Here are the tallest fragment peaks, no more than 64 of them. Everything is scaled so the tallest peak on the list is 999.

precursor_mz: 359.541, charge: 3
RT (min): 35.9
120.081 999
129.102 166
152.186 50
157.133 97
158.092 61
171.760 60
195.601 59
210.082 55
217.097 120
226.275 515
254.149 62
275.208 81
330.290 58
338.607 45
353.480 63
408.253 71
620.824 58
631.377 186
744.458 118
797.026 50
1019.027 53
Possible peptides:
- FNALEQVKK [confident]
Molecular formula: C49H81N13O14
Observed mass: 1075.601 Da
Stretches of unproven order: F1-N2, E5-V7
What each peak is:
120.081 999 = immonium F
129.102 166 = y1-H2O
152.186 50 = unknown
157.133 97 = unknown
158.092 61 = unknown
171.760 60 = unknown
195.601 59 = unknown
210.082 55 = unknown
217.097 120 = unknown
226.275 515 = unknown
254.149 62 = unknown
275.208 81 = y2
330.290 58 = unknown
338.607 45 = unknown
353.480 63 = unknown
408.253 71 = y7++
620.824 58 = unknown
631.377 186 = y5
744.458 118 = y6
797.026 50 = unknown
1019.027 53 = unknown

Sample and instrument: Species in the dataset: Synechocystis sp. PCC 6803 and Chlamydomonas reinhardtii. The study identifies interaction partners of the chloroplast protein VIA1 and the thylakoid remodelling factor VIPP1, using FLAG and anti-VIPP1 co-immunoprecipitation with mass spectrometry in Chlamydomonas reinhardtii under standard and high light, in wild type and via1 backgrounds, with bead-only or untagged controls. A FLAG IP of a tagged VIA1 ortholog in Synechocystis sp. PCC 6803 tests conservation. Sample conditions: extract: co-immunoprecipitation eluate, in-gel trypsin digest. Digestion protease: trypsin. MS2 fragmentation method: HCD.